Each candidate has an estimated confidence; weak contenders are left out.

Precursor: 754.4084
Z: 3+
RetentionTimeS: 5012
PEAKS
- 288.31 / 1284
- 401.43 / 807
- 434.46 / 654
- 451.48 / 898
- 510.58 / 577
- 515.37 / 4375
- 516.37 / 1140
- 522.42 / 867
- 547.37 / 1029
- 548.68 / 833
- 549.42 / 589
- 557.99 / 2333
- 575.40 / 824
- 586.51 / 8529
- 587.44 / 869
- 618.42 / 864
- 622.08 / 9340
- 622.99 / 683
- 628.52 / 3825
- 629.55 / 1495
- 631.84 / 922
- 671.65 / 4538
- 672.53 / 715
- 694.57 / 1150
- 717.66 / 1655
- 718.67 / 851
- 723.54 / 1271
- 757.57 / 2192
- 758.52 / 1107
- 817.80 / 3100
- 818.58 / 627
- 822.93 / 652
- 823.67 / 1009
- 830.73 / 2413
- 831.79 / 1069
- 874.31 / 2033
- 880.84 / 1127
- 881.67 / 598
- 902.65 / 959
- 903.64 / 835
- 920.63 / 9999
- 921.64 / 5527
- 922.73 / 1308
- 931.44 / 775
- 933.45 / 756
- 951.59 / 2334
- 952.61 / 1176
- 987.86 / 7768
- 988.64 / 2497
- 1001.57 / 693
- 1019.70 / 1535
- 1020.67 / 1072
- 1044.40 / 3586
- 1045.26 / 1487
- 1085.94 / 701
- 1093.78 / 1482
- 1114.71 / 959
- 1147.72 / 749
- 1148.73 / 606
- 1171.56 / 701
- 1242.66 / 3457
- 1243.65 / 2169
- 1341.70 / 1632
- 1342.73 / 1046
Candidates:
1. [iTRAQ8plex]-ELFEQYGAVYEINILR, 0.99
Monoisotopic mass: 2260.2046 Da
Mass error: -0.6 ppm
Explained intensity: 77%
Bonds covered: 15 of 15
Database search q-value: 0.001
Order not fixed by the main ion series: none
Ions assigned: y2 (288.31), y3 (401.43), b1 (434.46), y8++ (510.58), y4 (515.37), y4 13C (516.37), b2 (547.37), b6++ (557.99), b7++ (586.51), b8++ (622.08), y5 (628.52), y5 13C (629.55), b9++ (671.65), b3 (694.57), y6 (757.57), y6 13C (758.52), b11++ (817.80), b4 (823.67), b12++ (874.31), y7-H2O (902.65), y7 (920.63), y7 13C (921.64), b5 (951.59), b5 13C (952.61), b14++ (987.86), y8-H2O (1001.57), y8 (1019.70), y8 13C (1020.67), b15++ (1044.40), b6 (1114.71), y10 (1147.72), y10 13C (1148.73), b7 (1171.56), b8 (1242.66), b8 13C (1243.65), b9 (1341.70), b9 13C (1342.73)

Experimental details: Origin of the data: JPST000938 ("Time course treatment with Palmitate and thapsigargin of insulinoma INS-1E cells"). Material from Rattus rattus was analysed. Sample details: material: INS-1E insulinoma cells; strain: INS-1E. Digestion of the proteins employed trypsin. Spectra were recorded on LTQ Orbitrap Velos using CID fragmentation. Low-resolution MS/MS; allow 0.5 m/z on fragment masses.